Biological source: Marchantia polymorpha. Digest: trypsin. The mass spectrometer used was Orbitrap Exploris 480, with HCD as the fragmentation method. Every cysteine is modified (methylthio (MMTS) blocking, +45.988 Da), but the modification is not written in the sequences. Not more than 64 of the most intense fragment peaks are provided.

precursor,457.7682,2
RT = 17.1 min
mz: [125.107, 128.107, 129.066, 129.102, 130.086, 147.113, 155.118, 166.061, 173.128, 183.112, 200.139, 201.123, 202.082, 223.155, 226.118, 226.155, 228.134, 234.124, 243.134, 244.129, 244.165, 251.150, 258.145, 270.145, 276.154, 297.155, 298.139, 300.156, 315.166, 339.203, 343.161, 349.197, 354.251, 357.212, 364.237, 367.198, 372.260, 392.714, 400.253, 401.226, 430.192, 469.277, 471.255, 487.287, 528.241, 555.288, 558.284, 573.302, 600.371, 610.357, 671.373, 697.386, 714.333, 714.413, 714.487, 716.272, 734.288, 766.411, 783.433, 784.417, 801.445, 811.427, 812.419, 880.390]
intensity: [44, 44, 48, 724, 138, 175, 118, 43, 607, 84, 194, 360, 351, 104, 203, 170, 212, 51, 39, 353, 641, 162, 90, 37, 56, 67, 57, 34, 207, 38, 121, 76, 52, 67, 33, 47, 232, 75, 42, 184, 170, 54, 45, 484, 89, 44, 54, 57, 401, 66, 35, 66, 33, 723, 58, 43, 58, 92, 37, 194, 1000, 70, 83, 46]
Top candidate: LSNIDKPK (prob. 0.99)
Formula: C40H71N11O13 | Monoisotopic mass: 913.5233 Da | Precursor error: -1.6 ppm | Species: Marchantia polymorpha | Specificity: one end was not made by the enzyme | Order not fixed by the main ion series: none
Fragment annotation: y1 = 147.113 | y2 = 244.165 | y3 = 372.260 | y4 = 487.287 | y5 = 600.371 | y6 = 714.413 | y7 = 801.445 | y7++ = 401.226 | b2 = 201.123 | b3 = 315.166 | b6 = 671.373 | y1-H2O = 129.102 | y1-NH3 = 130.086 | y2-H2O = 226.155 | y3-H2O = 354.251 | y4-H2O = 469.277 | y6-NH3 = 697.386 | y6-NH3++ = 349.197 | y7-H2O = 783.433 | y7-NH3 = 784.417 | y7-NH3++ = 392.714 | b2-H2O = 183.112 | b3-H2O = 297.155 | b3-NH3 = 298.139 | a2 = 173.128 | int(NI-CO) = 200.139 | int(SN) = 202.082 | int(NI) = 228.134 | int(DK) = 244.129 | int(NID) = 343.161 | int(IDK) = 357.212 | int(SNID) = 430.192 | int(NIDK) = 471.255